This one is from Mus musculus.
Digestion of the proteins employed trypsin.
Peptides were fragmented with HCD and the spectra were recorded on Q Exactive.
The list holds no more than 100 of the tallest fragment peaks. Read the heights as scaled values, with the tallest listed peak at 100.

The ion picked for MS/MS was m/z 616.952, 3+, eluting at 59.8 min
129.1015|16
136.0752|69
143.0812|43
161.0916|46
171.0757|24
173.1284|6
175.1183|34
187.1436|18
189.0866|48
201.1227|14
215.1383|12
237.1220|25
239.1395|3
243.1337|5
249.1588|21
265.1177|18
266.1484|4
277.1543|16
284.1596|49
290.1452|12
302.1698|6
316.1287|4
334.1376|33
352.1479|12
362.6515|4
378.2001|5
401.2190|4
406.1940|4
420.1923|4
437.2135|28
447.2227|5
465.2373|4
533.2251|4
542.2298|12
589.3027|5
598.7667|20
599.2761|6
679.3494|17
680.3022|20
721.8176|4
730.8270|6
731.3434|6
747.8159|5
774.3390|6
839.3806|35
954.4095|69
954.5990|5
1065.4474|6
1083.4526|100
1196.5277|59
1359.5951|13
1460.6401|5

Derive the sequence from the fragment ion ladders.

A neutral mass of 1847.834 Da follows from the precursor at m/z 616.952 with charge 3+.

For the y series, read from the C-terminus and start from water plus a proton (19.018):
y1 175.1183: +156.1005 = R
y2 290.1452: +115.0269 = D
y3 437.2135: +147.0683 = F
y(n) 679.3494: +242.1359 = a gap that fits E + L/I, or K + N (order open)
y(n) 839.3806: +160.0312 = C(+57.02)
y(n) 954.4095: +115.0289 = D
y(n) 1083.4526: +129.0431 = E
y(n) 1196.5277: +113.0751 = L/I
y(n) 1359.5951: +163.0674 = Y
y(n) 1460.6401: +101.0450 = T
Remaining mass between the last y ion and MH+: 388.20 = a gap, not read here

b ions: N-terminus first, starting mass one proton (1.007):
b2 189.0866: +188.0793 = a gap that fits G + M, or S + T (order open)
b3 302.1698: +113.0832 = L/I

b 302.1698 plus y 1460.6401 differs from the neutral mass plus two protons by 87.04 = S

That gives <188.0793>LSTYLEDC(+57.02)<242.1359>FDR; these steps do not settle the rest. Read L as L or I.

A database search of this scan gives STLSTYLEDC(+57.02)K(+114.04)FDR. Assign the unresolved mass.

- ST: calculated 188.080, observed 188.0793
- K(+114.04): calculated 242.138, observed 242.1359
Calculated mass 1847.836 Da; observed 1847.834 Da.

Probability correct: 0.99
Peaks accounted for: 136.0752 Imm-Y | 161.0916 a2 | 171.0757 b2-H2O | 173.1284 internal LS-CO | 175.1183 y1 | 187.1436 internal TL-CO | 189.0866 b2 | 201.1227 internal LS | 215.1383 internal TL | 237.1220 internal TY-CO | 243.1337 internal LE | 249.1588 internal YL-CO | 265.1177 internal TY | 277.1543 internal YL | 284.1596 b3-H2O | 290.1452 y2 | 302.1698 b3 | 334.1376 internal STY-H2O | 352.1479 internal STY | 378.2001 internal TYL | 406.1940 internal YLE | 420.1923 y5^2 | 437.2135 y3 | 533.2251 y7-H2O^2 | 542.2298 y7^2 | 598.7667 y8^2 | 679.3494 y4 | 680.3022 y9^2 | 721.8176 y10-H2O^2 | 730.8270 y10^2 | 774.3390 y11^2 | 839.3806 y5 | 954.4095 y6 | 1065.4474 y7-H2O | 1083.4526 y7 | 1196.5277 y8 | 1359.5951 y9 | 1460.6401 y10